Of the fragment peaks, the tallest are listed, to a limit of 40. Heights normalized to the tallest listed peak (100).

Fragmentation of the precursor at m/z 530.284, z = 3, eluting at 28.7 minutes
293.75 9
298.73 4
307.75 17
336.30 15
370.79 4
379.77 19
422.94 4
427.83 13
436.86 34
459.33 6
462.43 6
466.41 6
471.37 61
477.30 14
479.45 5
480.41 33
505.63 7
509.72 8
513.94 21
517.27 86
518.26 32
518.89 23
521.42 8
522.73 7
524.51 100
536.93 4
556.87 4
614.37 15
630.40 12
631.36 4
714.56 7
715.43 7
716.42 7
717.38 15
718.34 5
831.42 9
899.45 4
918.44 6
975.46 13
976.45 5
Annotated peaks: 307.75 (b3(2+)); 336.30 (b4(2+)); 379.77 (b5(2+)); 427.83 (b6-H2O(2+)); 436.86 (b6(2+)); 459.33 (b2-H2O); 471.37 (b7-H2O(2+)); 477.30 (b2); 480.41 (b7(2+)); 517.27 (y5); 518.26 (y5 M+1); 524.51 (precursor-H2O(3+)); 536.93 (b8(2+)); 556.87 (y11(2+)); 614.37 (b3); 630.40 (y6); 631.36 (y6 M+1); 717.38 (y7); 718.34 (y7 M+1); 831.42 (y8); 918.44 (y9); 975.46 (y10); 976.45 (y10 M+1)
Top candidate: [TMTpro]-ATHGSNSLPSSAR
Reliability: 99%
Monoisotopic mass: 1587.8290 Da | Explained intensity: 79% | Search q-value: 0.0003 | Source protein: Disks large homolog 5 (DLG5, Q8TDM6) | Observed mass: 1587.830 Da | Residues the ladder does not order: A1-T2, P9-R13

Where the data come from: The sample material stems from Homo sapiens. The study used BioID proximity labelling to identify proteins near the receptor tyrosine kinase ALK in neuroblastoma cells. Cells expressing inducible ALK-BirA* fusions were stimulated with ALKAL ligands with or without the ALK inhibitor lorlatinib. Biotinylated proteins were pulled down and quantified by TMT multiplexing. Sample details: strain: neuroblastoma cell line expressing inducible ALK-BirA*; material: cells; extract: streptavidin pull-down of biotinylated proteins. Peptides were produced with trypsin as the protease. Acquired on Orbitrap Fusion Lumos with CID. The fragment scans are low resolution (about ±0.5 m/z).